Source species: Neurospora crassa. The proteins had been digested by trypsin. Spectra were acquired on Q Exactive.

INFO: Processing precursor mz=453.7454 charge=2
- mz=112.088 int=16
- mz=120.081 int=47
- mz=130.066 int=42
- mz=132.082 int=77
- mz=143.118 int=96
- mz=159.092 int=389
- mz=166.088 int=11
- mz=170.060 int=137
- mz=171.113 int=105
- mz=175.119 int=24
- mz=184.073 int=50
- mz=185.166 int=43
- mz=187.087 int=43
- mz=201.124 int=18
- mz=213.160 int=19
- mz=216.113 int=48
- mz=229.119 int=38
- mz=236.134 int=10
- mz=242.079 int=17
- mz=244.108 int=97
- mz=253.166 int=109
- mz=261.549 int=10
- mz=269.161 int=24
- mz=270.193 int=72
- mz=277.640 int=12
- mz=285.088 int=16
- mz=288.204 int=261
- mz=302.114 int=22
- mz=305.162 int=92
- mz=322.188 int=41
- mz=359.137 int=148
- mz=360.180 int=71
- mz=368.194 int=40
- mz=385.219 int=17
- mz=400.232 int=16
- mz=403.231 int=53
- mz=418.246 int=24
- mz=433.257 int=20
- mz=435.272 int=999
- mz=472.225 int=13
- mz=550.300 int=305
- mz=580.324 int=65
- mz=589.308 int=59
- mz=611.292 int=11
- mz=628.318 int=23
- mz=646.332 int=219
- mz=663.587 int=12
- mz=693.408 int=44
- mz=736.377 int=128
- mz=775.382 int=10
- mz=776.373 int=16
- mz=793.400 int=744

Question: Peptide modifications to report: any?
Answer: No modification to report.

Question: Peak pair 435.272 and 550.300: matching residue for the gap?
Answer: Subtraction gives 115.028, which matches the residue mass of aspartate (D) (115.027).

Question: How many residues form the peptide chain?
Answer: 7 residues in total.

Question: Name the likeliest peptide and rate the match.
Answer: {"IGWDLRF": "almost certain"}

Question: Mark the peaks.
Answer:
- 112.088: immonium R-NH3
- 120.081: immonium F
- 143.118: a_2+
- 159.092: immonium W
- 166.088: y_1+
- 171.113: b_2+
- 201.124: int. DL-CO
- 216.113: int. GW-CO
- 229.119: int. DL
- 244.108: int. GW
- 270.193: int. LR
- 302.114: int. WD
- 305.162: y_2-NH3+
- 322.188: y_2+
- 359.137: int. GWD
- 360.180: y_5-NH3++
- 385.219: int. DLR
- 418.246: y_3-NH3+
- 435.272: y_3+
- 472.225: b_4+
- 550.300: y_4+
- 736.377: y_5+
- 776.373: y_6-NH3+
- 793.400: y_6+

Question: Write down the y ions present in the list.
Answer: y1, y2, y3, y4, y5 and y6.

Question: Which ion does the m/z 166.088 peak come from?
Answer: Ion: y_1+. m/z: 166.088. Corresponds to the last residue (F), charge 1+.